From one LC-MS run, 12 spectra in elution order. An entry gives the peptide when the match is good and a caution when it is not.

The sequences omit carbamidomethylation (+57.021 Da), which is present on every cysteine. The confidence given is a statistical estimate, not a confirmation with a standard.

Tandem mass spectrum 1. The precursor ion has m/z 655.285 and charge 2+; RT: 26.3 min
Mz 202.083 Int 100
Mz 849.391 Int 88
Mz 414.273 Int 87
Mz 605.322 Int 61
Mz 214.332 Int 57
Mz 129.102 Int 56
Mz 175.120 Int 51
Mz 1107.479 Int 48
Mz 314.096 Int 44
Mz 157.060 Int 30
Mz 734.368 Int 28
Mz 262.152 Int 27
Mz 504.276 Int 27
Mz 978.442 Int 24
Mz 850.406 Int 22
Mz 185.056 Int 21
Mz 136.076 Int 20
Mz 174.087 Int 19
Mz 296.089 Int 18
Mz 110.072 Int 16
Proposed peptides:
  SNEEDETELSR selected as M+1 (confidence 0.99)
Modified residues: none
Theoretical neutral mass: 1307.5477 Da
Residues the ladder does not order: S1-N2, E8-L9
Matched peaks: 175.120 y1; 262.152 y2; 504.276 y4; 605.322 y5; 734.368 y6; 849.391 y7; 978.442 y8; 1107.479 y9; 202.083 b2; 185.056 b2-NH3; 314.096 b3-NH3; 174.087 a2

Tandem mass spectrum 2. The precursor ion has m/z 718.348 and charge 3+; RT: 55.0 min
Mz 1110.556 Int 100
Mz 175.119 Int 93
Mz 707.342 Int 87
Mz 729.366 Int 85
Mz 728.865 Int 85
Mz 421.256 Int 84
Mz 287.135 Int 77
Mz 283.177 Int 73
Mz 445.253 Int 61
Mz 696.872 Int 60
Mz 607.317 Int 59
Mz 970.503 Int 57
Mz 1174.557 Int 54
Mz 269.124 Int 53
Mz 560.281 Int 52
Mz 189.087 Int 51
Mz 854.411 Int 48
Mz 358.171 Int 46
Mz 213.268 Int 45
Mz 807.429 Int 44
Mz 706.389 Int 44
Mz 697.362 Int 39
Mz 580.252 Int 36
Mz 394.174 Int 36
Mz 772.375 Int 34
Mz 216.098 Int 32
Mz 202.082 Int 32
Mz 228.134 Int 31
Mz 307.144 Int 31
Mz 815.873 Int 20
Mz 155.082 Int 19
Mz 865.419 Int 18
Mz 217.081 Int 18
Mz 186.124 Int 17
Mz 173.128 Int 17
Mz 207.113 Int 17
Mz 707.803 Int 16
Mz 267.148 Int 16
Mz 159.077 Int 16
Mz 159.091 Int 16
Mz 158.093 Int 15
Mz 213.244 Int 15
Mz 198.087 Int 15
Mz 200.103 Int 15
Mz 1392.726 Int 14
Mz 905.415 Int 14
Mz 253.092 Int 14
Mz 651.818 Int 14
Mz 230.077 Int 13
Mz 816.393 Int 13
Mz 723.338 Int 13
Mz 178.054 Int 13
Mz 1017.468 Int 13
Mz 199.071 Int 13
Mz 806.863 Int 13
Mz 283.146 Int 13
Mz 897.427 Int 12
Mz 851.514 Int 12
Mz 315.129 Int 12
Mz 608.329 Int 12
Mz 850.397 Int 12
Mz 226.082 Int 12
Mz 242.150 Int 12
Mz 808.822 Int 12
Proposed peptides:
  ASQAYSSPGKGM[Oxidation]YTVADFVR selected as M+2 (confidence 0.98)
Modified residues: oxidation on M12
Theoretical neutral mass: 2150.0103 Da
Species: Dreissena polymorpha
Residues the ladder does not order: A1-S2, Y5-S6, P8-G9, G11-M12, A16-D17, F18-V19
Matched peaks: 175.119 y1; 421.256 y3; 607.317 y5; 706.389 y6; 807.429 y7; 970.503 y8; 1174.557 y10; 651.818 y11^2+; 728.865 y13^2+; 772.375 y14^2+; 897.427 y16^2+; 159.077 b2; 287.135 b3; 358.171 b4; 158.093 y1-NH3; 1110.556 y10-CH4SO; 1392.726 y13-CH4SO; 269.124 b3-H2O; 1017.468 b11-NH3; 283.177 internal PGK; 729.366 y13^2+ isotope

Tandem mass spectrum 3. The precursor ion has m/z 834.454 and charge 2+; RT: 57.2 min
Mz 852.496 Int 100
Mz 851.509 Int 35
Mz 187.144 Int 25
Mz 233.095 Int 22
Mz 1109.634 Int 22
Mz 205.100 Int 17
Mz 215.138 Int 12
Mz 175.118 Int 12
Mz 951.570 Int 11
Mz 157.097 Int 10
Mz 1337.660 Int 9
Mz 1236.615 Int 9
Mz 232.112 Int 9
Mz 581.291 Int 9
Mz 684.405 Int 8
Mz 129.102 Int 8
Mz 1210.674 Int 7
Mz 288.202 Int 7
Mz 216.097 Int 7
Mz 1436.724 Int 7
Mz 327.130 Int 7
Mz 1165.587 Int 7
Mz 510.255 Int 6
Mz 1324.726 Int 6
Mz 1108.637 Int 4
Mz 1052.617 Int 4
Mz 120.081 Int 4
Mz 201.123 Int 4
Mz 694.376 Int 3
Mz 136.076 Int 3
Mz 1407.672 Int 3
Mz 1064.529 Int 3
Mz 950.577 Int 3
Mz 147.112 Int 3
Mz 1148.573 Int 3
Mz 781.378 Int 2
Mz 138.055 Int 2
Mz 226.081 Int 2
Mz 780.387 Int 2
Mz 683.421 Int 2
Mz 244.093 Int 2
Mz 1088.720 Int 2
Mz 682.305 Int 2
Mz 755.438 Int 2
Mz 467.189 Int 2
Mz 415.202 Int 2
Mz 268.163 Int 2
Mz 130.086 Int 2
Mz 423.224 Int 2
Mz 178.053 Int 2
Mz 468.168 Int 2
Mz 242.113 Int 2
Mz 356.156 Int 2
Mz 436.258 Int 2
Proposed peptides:
  TIENTGTVPAPAVQ[Deamidated]IR (confidence 0.95)
Modified residues: deamidation on Q14
Theoretical neutral mass: 1666.8890 Da
Species: Dreissena polymorpha
Residues the ladder does not order: T1-I2, P11-Q14
Matched peaks: 175.118 y1; 288.202 y2; 684.405 y6; 755.438 y7; 852.496 y8; 951.570 y9; 1052.617 y10; 1109.634 y11; 1210.674 y12; 1324.726 y13; 215.138 b2; 1436.724 y14-NH3; 1064.529 b11-NH3; 187.144 a2; 201.123 internal TV; 216.097 internal NT; 226.081 internal EN-H2O; 244.093 internal EN; 436.258 internal PAPAV

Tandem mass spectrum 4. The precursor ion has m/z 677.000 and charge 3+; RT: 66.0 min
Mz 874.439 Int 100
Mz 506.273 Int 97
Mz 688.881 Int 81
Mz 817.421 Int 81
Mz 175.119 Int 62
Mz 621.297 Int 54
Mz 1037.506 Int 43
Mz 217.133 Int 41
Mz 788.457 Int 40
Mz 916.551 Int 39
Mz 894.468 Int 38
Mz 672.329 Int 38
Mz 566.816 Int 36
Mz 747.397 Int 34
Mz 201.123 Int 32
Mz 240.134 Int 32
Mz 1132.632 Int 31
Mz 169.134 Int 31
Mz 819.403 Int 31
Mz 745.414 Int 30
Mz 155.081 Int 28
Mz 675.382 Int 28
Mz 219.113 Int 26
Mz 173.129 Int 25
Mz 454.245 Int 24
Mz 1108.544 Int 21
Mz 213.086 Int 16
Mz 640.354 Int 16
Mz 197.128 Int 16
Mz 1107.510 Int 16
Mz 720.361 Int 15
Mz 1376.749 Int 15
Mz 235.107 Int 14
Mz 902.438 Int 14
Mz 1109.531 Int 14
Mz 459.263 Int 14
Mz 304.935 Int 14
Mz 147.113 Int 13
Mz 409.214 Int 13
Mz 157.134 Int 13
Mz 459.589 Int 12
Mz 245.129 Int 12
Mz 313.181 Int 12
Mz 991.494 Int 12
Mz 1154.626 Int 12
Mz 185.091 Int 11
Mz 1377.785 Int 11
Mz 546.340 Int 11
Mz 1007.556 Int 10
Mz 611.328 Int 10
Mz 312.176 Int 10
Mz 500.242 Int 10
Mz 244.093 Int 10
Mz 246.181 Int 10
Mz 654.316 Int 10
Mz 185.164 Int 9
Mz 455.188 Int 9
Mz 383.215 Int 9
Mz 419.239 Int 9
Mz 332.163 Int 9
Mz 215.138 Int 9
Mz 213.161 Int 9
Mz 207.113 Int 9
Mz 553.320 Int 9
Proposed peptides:
  KDNAATAFTAYGPVDSPFR selected as M+1 (confidence 0.99)
Modified residues: none
Theoretical neutral mass: 2026.9749 Da
Species: Dreissena polymorpha
Residues the ladder does not order: K1-A5, T6-A7, P17-F18
Matched peaks: 175.119 y1; 419.239 y3; 506.273 y4; 621.297 y5; 720.361 y6; 817.421 y7; 409.214 y7^2+; 874.439 y8; 1037.506 y9; 1108.544 y10; 500.242 b5; 672.329 b7; 819.403 b8; 991.494 b10; 245.129 y4-NH3^2+; 654.316 b7-H2O; 902.438 b9-H2O; 332.163 internal SPF

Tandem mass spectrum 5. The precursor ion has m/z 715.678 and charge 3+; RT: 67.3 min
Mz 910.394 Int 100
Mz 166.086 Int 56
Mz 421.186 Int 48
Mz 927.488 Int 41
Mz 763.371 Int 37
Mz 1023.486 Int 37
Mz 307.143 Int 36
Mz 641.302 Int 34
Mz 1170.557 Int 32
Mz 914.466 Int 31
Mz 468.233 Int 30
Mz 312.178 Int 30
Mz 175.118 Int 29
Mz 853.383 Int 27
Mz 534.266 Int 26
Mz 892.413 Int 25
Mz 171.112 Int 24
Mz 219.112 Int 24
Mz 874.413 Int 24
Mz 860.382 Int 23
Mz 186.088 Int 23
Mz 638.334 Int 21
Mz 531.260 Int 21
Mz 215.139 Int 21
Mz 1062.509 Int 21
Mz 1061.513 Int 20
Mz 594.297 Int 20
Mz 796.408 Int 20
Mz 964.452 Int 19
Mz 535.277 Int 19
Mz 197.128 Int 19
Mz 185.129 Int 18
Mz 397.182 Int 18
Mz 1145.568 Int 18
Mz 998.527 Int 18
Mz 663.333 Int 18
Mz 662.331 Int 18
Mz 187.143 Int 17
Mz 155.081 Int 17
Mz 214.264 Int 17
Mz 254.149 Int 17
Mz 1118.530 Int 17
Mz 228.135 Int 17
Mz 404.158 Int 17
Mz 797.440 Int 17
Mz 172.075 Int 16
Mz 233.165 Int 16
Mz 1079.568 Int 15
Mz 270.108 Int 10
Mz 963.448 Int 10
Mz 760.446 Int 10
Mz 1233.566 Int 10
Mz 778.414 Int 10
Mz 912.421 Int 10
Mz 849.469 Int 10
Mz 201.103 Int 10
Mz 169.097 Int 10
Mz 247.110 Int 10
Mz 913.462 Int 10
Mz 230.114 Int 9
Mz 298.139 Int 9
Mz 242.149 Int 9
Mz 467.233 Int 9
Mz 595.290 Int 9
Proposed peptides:
  VM[Oxidation]AGGLEGEIFLGPDAEEHR selected as M+2 (confidence 0.90)
Modified residues: oxidation on M2
Theoretical neutral mass: 2142.0052 Da
Species: Dreissena polymorpha
Residues the ladder does not order: V1-M2, A3-E9, P14-D15, A16-E18
Matched peaks: 175.118 y1; 312.178 y2; 641.302 y5; 853.383 y7; 910.394 y8; 1023.486 y9; 1170.557 y10; 247.110 b2; 860.382 b9; 254.149 b3-CH4SO; 219.112 a2; 186.088 internal AGG; 228.135 internal GGL; 270.108 internal GPD

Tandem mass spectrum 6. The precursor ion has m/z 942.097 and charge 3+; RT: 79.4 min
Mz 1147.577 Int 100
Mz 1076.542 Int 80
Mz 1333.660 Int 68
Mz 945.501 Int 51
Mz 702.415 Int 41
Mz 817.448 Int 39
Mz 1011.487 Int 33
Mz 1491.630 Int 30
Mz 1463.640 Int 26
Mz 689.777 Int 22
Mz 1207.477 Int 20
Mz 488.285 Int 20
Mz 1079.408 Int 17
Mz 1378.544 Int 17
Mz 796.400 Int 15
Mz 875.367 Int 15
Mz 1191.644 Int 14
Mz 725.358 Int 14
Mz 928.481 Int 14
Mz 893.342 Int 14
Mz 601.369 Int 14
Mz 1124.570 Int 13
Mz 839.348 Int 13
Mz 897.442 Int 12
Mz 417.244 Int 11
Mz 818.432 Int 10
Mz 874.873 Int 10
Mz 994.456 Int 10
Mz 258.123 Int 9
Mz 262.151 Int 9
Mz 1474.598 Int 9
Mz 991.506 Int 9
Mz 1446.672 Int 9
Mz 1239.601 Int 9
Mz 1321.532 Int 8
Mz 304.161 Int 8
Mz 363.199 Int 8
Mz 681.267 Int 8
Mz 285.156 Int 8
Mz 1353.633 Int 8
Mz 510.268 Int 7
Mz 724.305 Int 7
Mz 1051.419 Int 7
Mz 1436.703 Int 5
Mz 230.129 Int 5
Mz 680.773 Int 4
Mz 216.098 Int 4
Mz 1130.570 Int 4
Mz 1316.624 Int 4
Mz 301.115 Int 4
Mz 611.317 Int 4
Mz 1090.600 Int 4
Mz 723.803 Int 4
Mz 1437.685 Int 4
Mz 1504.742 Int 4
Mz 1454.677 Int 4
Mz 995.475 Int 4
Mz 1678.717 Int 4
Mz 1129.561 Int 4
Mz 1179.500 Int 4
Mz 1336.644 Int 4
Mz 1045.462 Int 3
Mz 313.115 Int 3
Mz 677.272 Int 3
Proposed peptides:
  ANDTNYGLAAACFTNDLNTANTFTSR selected as M+1 (confidence 0.95)
Modified residues: only the fixed ones
Theoretical neutral mass: 2822.2566 Da
Residues the ladder does not order: A1-D3, T4-F13, S25-R26
Matched peaks: 262.151 y2; 363.199 y3; 510.268 y4; 611.317 y5; 725.358 y6; 796.400 y7; 897.442 y8; 1011.487 y9; 1124.570 y10; 1239.601 y11; 1353.633 y12; 1454.677 y13; 301.115 b3; 994.456 y9-NH3; 1045.462 b11-NH3

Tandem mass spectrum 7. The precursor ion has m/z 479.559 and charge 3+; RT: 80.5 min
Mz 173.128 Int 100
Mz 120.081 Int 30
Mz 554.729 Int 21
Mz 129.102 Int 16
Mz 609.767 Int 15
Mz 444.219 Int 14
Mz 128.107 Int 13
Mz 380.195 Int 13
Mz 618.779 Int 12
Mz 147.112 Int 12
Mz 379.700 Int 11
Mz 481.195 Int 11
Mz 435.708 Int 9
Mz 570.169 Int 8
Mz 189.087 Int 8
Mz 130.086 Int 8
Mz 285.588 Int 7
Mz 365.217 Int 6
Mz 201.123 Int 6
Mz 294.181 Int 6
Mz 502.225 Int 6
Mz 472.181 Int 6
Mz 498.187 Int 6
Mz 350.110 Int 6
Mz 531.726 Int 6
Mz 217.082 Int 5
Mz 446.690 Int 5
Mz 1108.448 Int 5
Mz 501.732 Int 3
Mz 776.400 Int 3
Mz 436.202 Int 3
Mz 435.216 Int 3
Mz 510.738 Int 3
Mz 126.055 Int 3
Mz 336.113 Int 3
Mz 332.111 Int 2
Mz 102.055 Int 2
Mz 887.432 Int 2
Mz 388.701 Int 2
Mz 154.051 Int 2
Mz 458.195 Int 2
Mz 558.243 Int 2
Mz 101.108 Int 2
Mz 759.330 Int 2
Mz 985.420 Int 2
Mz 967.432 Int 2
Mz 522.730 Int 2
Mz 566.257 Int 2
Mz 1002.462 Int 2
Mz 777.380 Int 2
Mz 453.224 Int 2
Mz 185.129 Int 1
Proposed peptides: no peptide assigned

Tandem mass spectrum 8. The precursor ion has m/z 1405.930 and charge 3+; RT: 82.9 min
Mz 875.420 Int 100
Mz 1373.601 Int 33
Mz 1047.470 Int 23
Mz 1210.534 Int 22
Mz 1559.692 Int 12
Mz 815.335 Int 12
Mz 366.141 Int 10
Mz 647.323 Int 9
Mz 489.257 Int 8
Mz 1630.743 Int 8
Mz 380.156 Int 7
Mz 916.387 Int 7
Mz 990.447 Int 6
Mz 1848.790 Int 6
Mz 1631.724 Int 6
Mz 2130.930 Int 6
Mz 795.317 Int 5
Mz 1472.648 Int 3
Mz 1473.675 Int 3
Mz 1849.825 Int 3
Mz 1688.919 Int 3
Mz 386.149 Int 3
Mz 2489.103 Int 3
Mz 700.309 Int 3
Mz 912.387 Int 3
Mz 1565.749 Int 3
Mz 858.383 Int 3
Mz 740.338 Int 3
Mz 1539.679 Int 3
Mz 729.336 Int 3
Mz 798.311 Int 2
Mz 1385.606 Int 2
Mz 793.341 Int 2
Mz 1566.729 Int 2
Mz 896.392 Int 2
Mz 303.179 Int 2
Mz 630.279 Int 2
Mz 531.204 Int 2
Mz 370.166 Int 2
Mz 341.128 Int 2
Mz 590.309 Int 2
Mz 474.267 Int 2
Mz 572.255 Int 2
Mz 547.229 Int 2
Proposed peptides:
  GM[Oxidation]SWAYVTPQCLSNDPTCPGGASMASVYYGDPMGTWQR selected as M+1 (confidence 0.45)
  GM[Oxidation]SWAYVTPQCLSN[Deamidated]DPTCPGGASMASVYYGDPMGTWQR (confidence 0.30)
  GM[Oxidation]SWAYVTPQ[Deamidated]CLSNDPTCPGGASMASVYYGDPMGTWQR (confidence 0.05)
  GMSW[Oxidation]AYVTPQCLSNDPTCPGGASMASVYYGDPMGTWQR selected as M+1 (confidence 0.05)
Species: Dreissena polymorpha
Matched peaks, taking the likeliest candidate: 303.179 y2; 489.257 y3; 590.309 y4; 647.323 y5; 875.420 y7; 990.447 y8; 1047.470 y9; 1210.534 y10; 1373.601 y11; 1472.648 y12; 1559.692 y13; 1630.743 y14; 1848.790 y16; 2130.930 y20; 2489.103 y23; 912.387 b8; 858.383 y7-NH3; 916.387 y16-NH3^2+; 531.204 b5-H2O; 793.341 b7-H2O; 386.149 internal PQC; 700.309 internal PQCLSN

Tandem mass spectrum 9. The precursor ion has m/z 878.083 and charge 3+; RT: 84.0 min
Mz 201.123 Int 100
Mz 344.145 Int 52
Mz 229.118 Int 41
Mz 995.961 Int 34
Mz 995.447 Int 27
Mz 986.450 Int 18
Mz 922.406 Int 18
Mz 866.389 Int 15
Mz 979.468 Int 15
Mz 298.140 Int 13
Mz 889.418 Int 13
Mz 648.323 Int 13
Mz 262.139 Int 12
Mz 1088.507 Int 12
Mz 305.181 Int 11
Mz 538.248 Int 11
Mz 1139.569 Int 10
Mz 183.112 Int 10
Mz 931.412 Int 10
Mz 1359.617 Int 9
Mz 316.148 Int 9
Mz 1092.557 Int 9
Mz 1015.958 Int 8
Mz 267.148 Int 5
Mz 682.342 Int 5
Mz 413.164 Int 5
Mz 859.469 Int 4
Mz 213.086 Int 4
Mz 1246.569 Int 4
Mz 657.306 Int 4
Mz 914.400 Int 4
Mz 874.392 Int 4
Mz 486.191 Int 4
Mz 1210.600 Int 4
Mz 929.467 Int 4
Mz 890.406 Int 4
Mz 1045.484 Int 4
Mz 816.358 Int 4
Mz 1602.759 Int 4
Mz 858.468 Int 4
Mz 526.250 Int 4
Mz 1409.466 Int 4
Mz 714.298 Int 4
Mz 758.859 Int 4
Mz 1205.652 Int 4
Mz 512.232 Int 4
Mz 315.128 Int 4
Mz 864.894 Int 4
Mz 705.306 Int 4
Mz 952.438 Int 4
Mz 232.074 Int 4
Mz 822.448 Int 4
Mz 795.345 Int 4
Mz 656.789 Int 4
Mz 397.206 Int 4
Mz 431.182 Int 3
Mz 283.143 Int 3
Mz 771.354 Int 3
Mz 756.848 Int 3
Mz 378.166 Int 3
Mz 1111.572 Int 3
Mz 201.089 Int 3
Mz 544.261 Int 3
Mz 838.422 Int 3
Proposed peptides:
  DLDLSVPDYQKDIILAEQFEDK with a calcium ion in place of two protons (+37.947 Da) (unlocalised) (confidence 0.90)
Species: Dreissena polymorpha
Matched peaks: 262.139 y2; 538.248 y4; 795.345 y6; 866.389 y7; 979.468 y8; 1092.557 y9; 1205.652 y10; 889.418 y14^2+; 995.447 y16^2+; 1088.507 y18^2+; 229.118 b2; 344.145 b3; 544.261 b5; 714.298 b12^2+; 986.450 y16-H2O^2+; 526.250 b5-H2O; 705.306 b12-H2O^2+; 201.123 a2; 316.148 a3; 201.089 internal AE; 213.086 internal PD

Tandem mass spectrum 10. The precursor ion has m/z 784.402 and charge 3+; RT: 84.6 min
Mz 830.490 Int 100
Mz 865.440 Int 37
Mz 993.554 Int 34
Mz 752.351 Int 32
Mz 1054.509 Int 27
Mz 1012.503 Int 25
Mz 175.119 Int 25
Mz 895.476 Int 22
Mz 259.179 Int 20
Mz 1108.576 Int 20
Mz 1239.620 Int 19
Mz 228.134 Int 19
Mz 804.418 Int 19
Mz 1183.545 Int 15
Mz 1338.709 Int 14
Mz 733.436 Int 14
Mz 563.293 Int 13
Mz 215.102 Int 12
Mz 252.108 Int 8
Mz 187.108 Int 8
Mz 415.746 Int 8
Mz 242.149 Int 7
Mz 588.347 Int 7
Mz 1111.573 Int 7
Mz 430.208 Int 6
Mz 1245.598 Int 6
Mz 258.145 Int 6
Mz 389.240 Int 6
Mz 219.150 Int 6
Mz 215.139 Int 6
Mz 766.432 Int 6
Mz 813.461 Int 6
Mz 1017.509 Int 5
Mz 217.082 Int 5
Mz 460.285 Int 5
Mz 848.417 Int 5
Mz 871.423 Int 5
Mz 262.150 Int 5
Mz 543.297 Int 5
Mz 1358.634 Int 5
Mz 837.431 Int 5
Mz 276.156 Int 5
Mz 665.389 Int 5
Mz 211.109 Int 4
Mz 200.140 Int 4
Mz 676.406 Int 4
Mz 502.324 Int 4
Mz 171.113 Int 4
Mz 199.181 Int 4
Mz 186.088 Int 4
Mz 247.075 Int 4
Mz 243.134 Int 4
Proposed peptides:
  NHIGCLGIFVMDYPGFQIIR selected as M+1 (confidence 0.99)
Modified residues: only the fixed ones
Theoretical neutral mass: 2349.1762 Da
Species: Dreissena polymorpha
Residues the ladder does not order: N1-H2, I3-G7, G15-I19
Matched peaks: 175.119 y1; 733.436 y6; 830.490 y7; 415.746 y7^2+; 993.554 y8; 1108.576 y9; 1239.620 y10; 252.108 b2; 752.351 b7; 865.440 b8; 1012.503 b9; 1111.573 b10; 813.461 y7-NH3; 848.417 b8-NH3; 171.113 internal IG; 242.149 internal QI; 247.075 internal MD; 430.208 internal PGFQ; 543.297 internal PGFQI

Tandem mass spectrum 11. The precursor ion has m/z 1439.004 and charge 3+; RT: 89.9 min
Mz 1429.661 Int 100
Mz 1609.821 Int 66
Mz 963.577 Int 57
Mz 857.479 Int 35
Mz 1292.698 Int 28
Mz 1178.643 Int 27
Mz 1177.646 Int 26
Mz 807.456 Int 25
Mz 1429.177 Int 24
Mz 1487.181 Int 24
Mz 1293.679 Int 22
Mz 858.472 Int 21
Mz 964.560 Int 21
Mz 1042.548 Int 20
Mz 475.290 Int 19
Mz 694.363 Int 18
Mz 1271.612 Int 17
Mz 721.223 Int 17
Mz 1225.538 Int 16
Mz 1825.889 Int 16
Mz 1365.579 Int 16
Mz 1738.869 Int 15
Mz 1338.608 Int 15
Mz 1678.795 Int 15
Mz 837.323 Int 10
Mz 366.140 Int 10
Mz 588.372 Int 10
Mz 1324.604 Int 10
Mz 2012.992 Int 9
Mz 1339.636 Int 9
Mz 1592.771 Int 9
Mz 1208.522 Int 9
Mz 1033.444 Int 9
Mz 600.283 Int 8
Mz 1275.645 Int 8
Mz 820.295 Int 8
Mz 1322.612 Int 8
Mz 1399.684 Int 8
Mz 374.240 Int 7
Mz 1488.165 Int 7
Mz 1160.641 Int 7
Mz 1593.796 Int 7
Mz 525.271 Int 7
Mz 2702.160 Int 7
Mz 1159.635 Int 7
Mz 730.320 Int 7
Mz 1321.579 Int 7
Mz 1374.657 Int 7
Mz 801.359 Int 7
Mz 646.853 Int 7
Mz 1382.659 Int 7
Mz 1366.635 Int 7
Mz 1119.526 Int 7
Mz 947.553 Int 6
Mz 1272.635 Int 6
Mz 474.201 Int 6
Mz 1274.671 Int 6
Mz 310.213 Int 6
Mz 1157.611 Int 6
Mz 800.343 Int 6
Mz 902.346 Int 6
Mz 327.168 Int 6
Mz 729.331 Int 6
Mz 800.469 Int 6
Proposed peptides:
  CADNNYVFQLIPASACIEAYCLEPLQDNGQGPDITNLK selected as M+3 (confidence 0.90)
Modified residues: only the fixed ones
Theoretical neutral mass: 4310.9922 Da
Species: Dreissena polymorpha
Residues the ladder does not order: C1-V7, F8-L10, P12-A15, C16-L22, P24-L25, D27-N28, G29-Q30, G31-D33, N36-K38
Matched peaks: 374.240 y3; 475.290 y4; 588.372 y5; 857.479 y8; 1042.548 y10; 1271.612 y12; 1399.684 y13; 1609.821 y15; 1738.869 y16; 1324.604 y23^2+; 837.323 b7; 1225.538 b10; 1338.608 b11; 1382.659 y13-NH3; 1592.771 y15-NH3; 721.223 b6-NH3; 820.295 b7-NH3; 1208.522 b10-NH3; 1321.579 b11-NH3; 327.168 internal PASA; 474.201 internal ACIE; 600.283 internal PASACI

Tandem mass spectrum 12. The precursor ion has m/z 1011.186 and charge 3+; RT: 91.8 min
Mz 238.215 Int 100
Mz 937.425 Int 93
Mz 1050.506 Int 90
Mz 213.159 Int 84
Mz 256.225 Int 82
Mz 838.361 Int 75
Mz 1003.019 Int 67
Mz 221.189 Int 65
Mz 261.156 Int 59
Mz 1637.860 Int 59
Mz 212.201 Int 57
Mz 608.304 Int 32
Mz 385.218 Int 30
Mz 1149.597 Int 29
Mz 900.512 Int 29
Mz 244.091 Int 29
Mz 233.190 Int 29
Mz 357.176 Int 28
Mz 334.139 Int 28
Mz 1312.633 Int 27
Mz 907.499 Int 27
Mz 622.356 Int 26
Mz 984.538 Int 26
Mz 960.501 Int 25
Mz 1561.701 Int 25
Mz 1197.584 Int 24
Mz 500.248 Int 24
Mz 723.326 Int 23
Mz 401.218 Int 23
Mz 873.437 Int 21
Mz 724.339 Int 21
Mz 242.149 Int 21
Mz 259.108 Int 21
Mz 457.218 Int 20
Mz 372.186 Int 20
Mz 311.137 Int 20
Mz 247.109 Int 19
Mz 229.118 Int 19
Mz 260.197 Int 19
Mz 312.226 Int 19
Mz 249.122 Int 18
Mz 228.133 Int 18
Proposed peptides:
  LVVYFVNAGGEIVADGLNFIVDDAFENK selected as M+3 (confidence 0.85)
  other (confidence 0.15)
Modified residues: none
Theoretical neutral mass: 3027.5230 Da
Species: Dreissena polymorpha
Residues the ladder does not order: L1-V2, Y4-F5, V6-E11, I12-N18, A24-E26, N27-K28
Matched peaks: 261.156 y2; 608.304 y5; 723.326 y6; 838.361 y7; 937.425 y8; 1050.506 y9; 1197.584 y10; 213.159 b2; 312.226 b3; 622.356 b5; 1149.597 b11; 372.186 y3-H2O; 244.091 internal GGE; 334.139 internal DAF; 357.176 internal GGEI

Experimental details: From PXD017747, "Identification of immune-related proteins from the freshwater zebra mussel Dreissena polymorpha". Sample organism: Dreissena polymorpha. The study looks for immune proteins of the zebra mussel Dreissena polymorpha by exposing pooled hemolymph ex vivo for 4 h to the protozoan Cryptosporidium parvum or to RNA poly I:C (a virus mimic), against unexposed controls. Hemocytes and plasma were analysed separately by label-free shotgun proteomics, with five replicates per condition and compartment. The proteins had been digested by trypsin. Spectrometer: Q Exactive HF.